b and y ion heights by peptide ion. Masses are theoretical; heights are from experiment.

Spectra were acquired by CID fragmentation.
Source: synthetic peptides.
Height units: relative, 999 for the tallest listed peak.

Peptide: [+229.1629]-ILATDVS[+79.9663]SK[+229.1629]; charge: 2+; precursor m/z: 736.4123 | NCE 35
343.254 / 380 [b1]; 365.191 / 10 [y4^2+]
376.276 / 769 [y1]; 456.338 / 240 [b2]
463.308 / 739 [y2]; 473.228 / 320 [y6^2+]
508.747 / 50 [y7^2+]; 527.375 / 360 [b3]
628.423 / 260 [b4]; 630.306 / 140 [y3]
729.375 / 80 [y4]; 743.450 / 999 [b5]
842.518 / 250 [b6]; 844.401 / 110 [y5]
945.449 / 130 [y6]; 1009.517 / 30 [b7]
1016.486 / 180 [y7]; 1096.549 / 140 [b8]
1129.570 / 150 [y8]

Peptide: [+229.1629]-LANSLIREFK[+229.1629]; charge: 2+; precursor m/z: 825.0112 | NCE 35
343.254 / 333 [b1]; 376.276 / 999 [y1]
414.291 / 233 [b2]; 499.321 / 133 [b7^2+]
517.832 / 33 [y6^2+]; 523.344 / 599 [y2]
528.334 / 200 [b3]; 561.348 / 67 [y7^2+]
563.843 / 100 [b8^2+]; 615.366 / 200 [b4]
618.369 / 300 [y8^2+]; 637.377 / 166 [b9^2+]
652.387 / 366 [y3]; 653.888 / 799 [y9^2+]
728.450 / 500 [b5]; 808.488 / 633 [y4]
841.534 / 266 [b6]; 921.572 / 266 [y5]
997.636 / 166 [b7]; 1034.656 / 200 [y6]
1121.688 / 200 [y7]; 1126.678 / 266 [b8]
1235.731 / 200 [y8]; 1273.747 / 266 [b9]
1306.768 / 799 [y9]

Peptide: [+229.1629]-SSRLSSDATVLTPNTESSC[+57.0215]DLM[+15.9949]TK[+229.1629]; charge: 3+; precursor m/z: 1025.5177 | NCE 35
376.276 / 91 [y1]; 424.245 / 91 [b6^2+]
477.323 / 91 [y2]; 481.759 / 681 [b7^2+]
517.277 / 45 [b8^2+]; 560.335 / 182 [b3]
567.801 / 227 [b9^2+]; 617.335 / 500 [b10^2+]
624.359 / 136 [y3]; 658.307 / 45 [y9^2+]
673.419 / 999 [b4]; 708.831 / 91 [y10^2+]
724.401 / 908 [b12^2+]; 737.443 / 227 [y4]
765.852 / 45 [y11^2+]; 772.928 / 91 [b13^2+]
814.379 / 681 [y12^2+]; 847.484 / 45 [b6]
852.470 / 136 [y5]; 864.903 / 363 [y13^2+]
880.473 / 136 [b15^2+]; 944.994 / 272 [b16^2+]
962.510 / 363 [b7]; 988.510 / 91 [b17^2+]
1012.500 / 45 [y6]; 1033.548 / 45 [b8]
1099.532 / 136 [y7]; 1134.595 / 91 [b9]
1169.555 / 454 [b20^2+]; 1186.565 / 227 [y8]
1226.097 / 91 [b21^2+]; 1233.664 / 227 [b10]
1299.615 / 136 [b22^2+]; 1315.607 / 45 [y9]
1346.748 / 318 [b11]; 1350.139 / 136 [b23^2+]
1416.655 / 91 [y10]; 1447.795 / 545 [b12]
1530.698 / 91 [y11]; 1627.750 / 500 [y12]
1728.798 / 91 [y13]

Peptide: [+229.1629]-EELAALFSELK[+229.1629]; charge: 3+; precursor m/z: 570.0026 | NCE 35
353.221 / 21 [y4^2+]; 359.213 / 11 [b1]
376.276 / 999 [y1]; 426.755 / 53 [y5^2+]
483.297 / 32 [y6^2+]; 488.255 / 42 [b2]
489.360 / 620 [y2]; 554.334 / 32 [y8^2+]
601.339 / 704 [b3]; 610.876 / 315 [y9^2+]
618.402 / 126 [y3]; 672.377 / 42 [b4]
705.434 / 147 [y4]; 743.414 / 137 [b5]
852.503 / 32 [y5]; 856.498 / 284 [b6]
1003.566 / 74 [b7]; 1219.641 / 21 [b9]

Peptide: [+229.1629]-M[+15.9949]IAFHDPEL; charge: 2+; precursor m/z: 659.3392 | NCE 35
261.145 / 20 [y2]; 358.197 / 549 [y3]
377.206 / 20 [b1]; 414.698 / 20 [y7^2+]
423.231 / 50 [b5^2+]; 471.240 / 10 [y8^2+]
473.224 / 170 [y4]; 480.744 / 509 [b6^2+]
490.290 / 20 [b2]; 529.271 / 100 [b7^2+]
561.327 / 190 [b3]; 593.792 / 599 [b8^2+]
610.283 / 100 [y5]; 708.395 / 160 [b4]
757.352 / 90 [y6]; 828.389 / 20 [y7]
845.454 / 260 [b5]; 941.473 / 10 [y8]
960.481 / 999 [b6]

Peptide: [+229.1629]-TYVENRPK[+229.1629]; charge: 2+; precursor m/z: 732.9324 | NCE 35
331.218 / 290 [b1]; 372.240 / 100 [y4^2+]
376.276 / 190 [y1]; 473.328 / 829 [y2]
486.295 / 40 [y6^2+]; 494.281 / 390 [b2]
496.772 / 70 [b6^2+]; 545.298 / 100 [b7^2+]
567.827 / 20 [y7^2+]; 593.350 / 340 [b3]
629.430 / 200 [y3]; 722.392 / 779 [b4]
743.473 / 999 [y4]; 836.435 / 200 [b5]
872.515 / 350 [y5]; 971.584 / 270 [y6]
992.536 / 310 [b6]; 1089.589 / 30 [b7]
1134.647 / 470 [y7]

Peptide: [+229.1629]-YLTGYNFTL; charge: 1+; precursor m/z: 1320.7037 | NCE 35
393.234 / 100 [b1]; 506.318 / 200 [b2]
607.365 / 250 [b3]; 664.387 / 260 [b4]
815.393 / 20 [y7]; 827.450 / 509 [b5]
928.477 / 70 [y8]; 941.493 / 779 [b6]
1088.561 / 999 [b7]; 1189.609 / 819 [b8]

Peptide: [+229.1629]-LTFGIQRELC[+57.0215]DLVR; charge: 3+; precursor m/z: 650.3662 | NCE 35
343.254 / 57 [b1]; 387.271 / 207 [y3]
388.210 / 38 [y6^2+]; 444.302 / 38 [b2]
502.298 / 19 [y4]; 523.321 / 57 [b7^2+]
587.843 / 57 [b8^2+]; 591.370 / 57 [b3]
662.329 / 38 [y5]; 679.864 / 19 [y11^2+]
724.400 / 38 [b10^2+]; 753.398 / 38 [y12^2+]
761.476 / 75 [b5]; 775.413 / 57 [y6]
781.914 / 999 [b11^2+]; 803.922 / 113 [y13^2+]
838.456 / 264 [b12^2+]; 887.990 / 94 [b13^2+]
889.534 / 38 [b6]; 904.456 / 38 [y7]

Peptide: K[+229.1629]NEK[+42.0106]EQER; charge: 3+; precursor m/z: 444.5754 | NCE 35
175.119 / 180 [y1]; 216.614 / 20 [y3^2+]
236.658 / 40 [b2^2+]; 281.135 / 50 [y4^2+]
301.179 / 200 [b3^2+]; 304.162 / 180 [y2]
366.188 / 300 [y5^2+]; 386.232 / 999 [b4^2+]
430.709 / 370 [y6^2+]; 432.220 / 519 [y3]
450.753 / 90 [b5^2+]; 472.308 / 509 [b2]
487.731 / 30 [y7^2+]; 514.782 / 80 [b6^2+]
561.263 / 909 [y4]; 579.304 / 250 [b7^2+]
601.351 / 300 [b3]; 731.368 / 210 [y5]
771.456 / 30 [b4]; 860.411 / 20 [y6]

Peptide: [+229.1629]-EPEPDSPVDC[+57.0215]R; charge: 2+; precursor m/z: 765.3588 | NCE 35
335.150 / 460 [y2]; 359.213 / 280 [b1]
450.177 / 20 [y3]; 456.266 / 20 [b2]
473.208 / 10 [y8^2+]; 549.245 / 10 [y4]
585.308 / 250 [b3]; 586.256 / 60 [y10^2+]
646.298 / 70 [y5]; 682.361 / 10 [b4]
733.330 / 999 [y6]; 797.388 / 799 [b5]
848.357 / 10 [y7]; 884.420 / 70 [b6]
945.409 / 220 [y8]; 1080.541 / 80 [b8]
1171.505 / 380 [y10]; 1195.568 / 440 [b9]
1355.599 / 20 [b10]

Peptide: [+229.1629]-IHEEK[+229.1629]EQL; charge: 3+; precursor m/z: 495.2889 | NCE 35
240.660 / 47 [b2^2+]; 260.160 / 12 [y2]
305.182 / 59 [b3^2+]; 343.254 / 24 [b1]
369.703 / 129 [b4^2+]; 389.203 / 24 [y3]
438.255 / 71 [y5^2+]; 480.313 / 999 [b2]
548.332 / 106 [b5^2+]; 571.306 / 12 [y7^2+]
609.356 / 71 [b3]; 612.853 / 317 [b6^2+]
676.882 / 82 [b7^2+]; 746.461 / 35 [y4]
875.504 / 24 [y5]